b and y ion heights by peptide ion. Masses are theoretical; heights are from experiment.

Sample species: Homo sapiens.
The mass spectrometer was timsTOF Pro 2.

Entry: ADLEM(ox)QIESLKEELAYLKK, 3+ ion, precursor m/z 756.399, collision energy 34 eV
576.233 = 10000 b5, 846.483 = 7842 y14²⁺, 725.911 = 7778 y12²⁺
782.453 = 6294 y13²⁺, 561.332 = 5801 y9²⁺, 702.340 = 4875 b12²⁺
920.000 = 4629 y15²⁺, 661.390 = 3643 y11²⁺, 1041.064 = 3518 y17²⁺
817.376 = 3147 b7, 704.292 = 2654 b6, 946.419 = 2654 b8
984.522 = 2593 y16²⁺, 735.476 = 2161 y6, 993.562 = 1605 y8
1098.577 = 1357 y18²⁺, 622.392 = 1296 y5

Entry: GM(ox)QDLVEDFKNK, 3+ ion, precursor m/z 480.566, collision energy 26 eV
879.457 = 10000 y7, 496.774 = 8765 y8²⁺, 780.389 = 7012 y6
618.317 = 6958 y10²⁺, 440.232 = 4587 y7²⁺, 261.156 = 4175 y2
651.346 = 4124 y5, 554.288 = 3918 y9²⁺, 536.319 = 3660 y4
389.251 = 3557 y3, 448.150 = 3401 b4, 561.234 = 3247 b5
390.698 = 2527 y6²⁺, 1107.568 = 2166 y9, 660.302 = 2113 b6
992.541 = 2062 y8

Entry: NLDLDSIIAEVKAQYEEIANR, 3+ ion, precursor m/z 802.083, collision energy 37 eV
817.431 = 10000 y14²⁺, 571.272 = 8921 b5, 760.889 = 7354 y13²⁺
1031.544 = 7061 y18²⁺, 975.002 = 6860 y17²⁺, 1093.527 = 6860 y9
917.489 = 6274 y16²⁺, 343.161 = 5786 b3, 602.326 = 5586 y5
731.368 = 5098 y6, 894.432 = 5000 y7, 1089.058 = 4805 y19²⁺
955.509 = 4119 b9, 1084.552 = 3040 b10, 658.304 = 2942 b6
873.973 = 2451 y15²⁺

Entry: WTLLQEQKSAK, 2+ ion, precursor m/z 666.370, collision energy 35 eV
514.302 = 10000 b4, 1145.652 = 7085 y10, 1044.605 = 6084 y9
690.378 = 5918 y6, 433.277 = 4500 y4, 771.404 = 4167 b6
288.134 = 3999 b2, 561.336 = 3999 y5, 931.521 = 3833 y8
818.437 = 3584 y7

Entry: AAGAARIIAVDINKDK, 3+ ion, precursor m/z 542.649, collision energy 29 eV
742.433 = 10000 y14²⁺, 777.952 = 7598 y15²⁺, 724.446 = 5830 b8
713.922 = 5786 y13²⁺, 732.389 = 5703 y6, 617.362 = 5171 y5
795.484 = 5020 b9, 678.404 = 4873 y12²⁺, 831.457 = 4426 y7
451.751 = 3767 y8²⁺, 504.278 = 3213 y4, 902.494 = 3149 y8
740.418 = 2766 b15²⁺, 306.185 = 2703 b7²⁺, 505.293 = 2446 b11²⁺
498.278 = 2340 b6, 618.857 = 2319 b13²⁺, 1009.579 = 2128 b11
611.362 = 2021 b7, 398.245 = 1851 b9²⁺, 362.727 = 1595 b8²⁺
262.140 = 1575 y2, 390.235 = 1320 y3, 366.698 = 1255 y6²⁺
271.140 = 1191 b4, 508.293 = 1191 y9²⁺, 1015.578 = 1107 y9
342.177 = 1000 b5, 894.552 = 787 b10, 1355.801 = 638 y12
642.885 = 596 y11²⁺, 1128.662 = 553 y10, 416.232 = 213 y7²⁺

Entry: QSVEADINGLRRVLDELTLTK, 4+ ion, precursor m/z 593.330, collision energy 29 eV
932.530 = 10000 y8, 704.419 = 8730 y6, 462.292 = 8096 y4
630.273 = 7461 b6, 1339.708 = 7461 b12, 964.052 = 7144 y17²⁺
928.534 = 6982 y16²⁺, 1028.573 = 2222 y18²⁺

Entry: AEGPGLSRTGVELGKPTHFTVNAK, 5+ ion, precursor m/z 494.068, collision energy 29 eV
408.722 = 10000 y7²⁺, 679.377 = 7324 y6, 656.872 = 5415 y12²⁺
532.309 = 4714 y5, 816.436 = 4714 y7, 1014.537 = 4585 y9
507.772 = 4077 y9²⁺, 459.246 = 3503 y8²⁺, 340.192 = 3376 y6²⁺
600.330 = 3313 y11²⁺, 218.150 = 3184 y2, 431.261 = 2993 y4
849.962 = 2866 y16²⁺, 1199.653 = 2803 y11, 971.529 = 2229 y18²⁺
332.193 = 1847 y3, 917.484 = 955 y8, 799.438 = 764 y15²⁺

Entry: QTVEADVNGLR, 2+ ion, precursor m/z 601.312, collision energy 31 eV
744.400 = 10000 y7, 459.267 = 3833 y4, 873.442 = 3591 y8
529.262 = 3271 b5, 673.363 = 2761 y6, 345.224 = 2225 y3
972.511 = 2172 y9, 329.182 = 1930 b3, 558.336 = 1930 y5
458.225 = 1903 b4, 743.357 = 1609 b7, 914.421 = 1475 b9
1073.559 = 1019 y10

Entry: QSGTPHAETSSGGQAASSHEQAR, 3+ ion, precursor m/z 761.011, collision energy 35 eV
407.694 = 10000 y7²⁺, 837.377 = 8130 y17²⁺, 640.316 = 7944 y5
698.808 = 7568 b15²⁺, 1197.513 = 7476 b13, 599.260 = 7290 b13²⁺
374.167 = 6821 b4, 814.380 = 6450 y7, 727.348 = 6167 y6
905.907 = 6167 y18²⁺, 663.289 = 4485 b14²⁺, 608.279 = 4207 b6
885.417 = 4019 y8, 956.454 = 3926 y9, 1467.646 = 3552 b16
954.433 = 2617 y19²⁺, 503.257 = 1028 y4

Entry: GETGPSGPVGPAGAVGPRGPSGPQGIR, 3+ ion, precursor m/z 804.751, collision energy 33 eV
787.432 = 10000 y17²⁺, 914.003 = 10000 y20²⁺, 589.823 = 7515 y12²⁺
586.247 = 6963 b7, 561.312 = 5249 y11²⁺, 942.514 = 4807 y21²⁺
986.030 = 4585 y22²⁺, 345.140 = 4475 b4, 815.942 = 4365 y18²⁺
1034.556 = 4365 y23²⁺, 782.368 = 4199 b9, 639.357 = 3977 y13²⁺
703.387 = 3867 y15²⁺, 442.193 = 3757 b5, 529.225 = 3425 b6
839.389 = 2927 b10, 627.357 = 2542 y6, 1007.479 = 2487 b12
1063.067 = 2375 y24²⁺, 1119.567 = 2321 b26²⁺, 683.299 = 2045 b8
570.336 = 1934 y5, 1064.501 = 1658 b13, 868.464 = 1492 y9
811.442 = 1215 y8, 1113.591 = 663 y25²⁺, 801.405 = 552 b19²⁺

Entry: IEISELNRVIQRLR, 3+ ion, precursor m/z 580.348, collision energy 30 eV
748.955 = 10000 y12²⁺, 813.476 = 5498 y13²⁺, 572.363 = 4727 y4
243.134 = 4636 b2, 584.375 = 4182 y9²⁺, 1054.589 = 4092 b9
356.218 = 3772 b3, 527.833 = 3501 y8²⁺, 343.227 = 3091 y5²⁺
648.897 = 2954 y10²⁺, 572.293 = 2910 b5, 443.250 = 2773 b4
685.447 = 2546 y5, 782.962 = 2546 b13²⁺, 692.413 = 2410 y11²⁺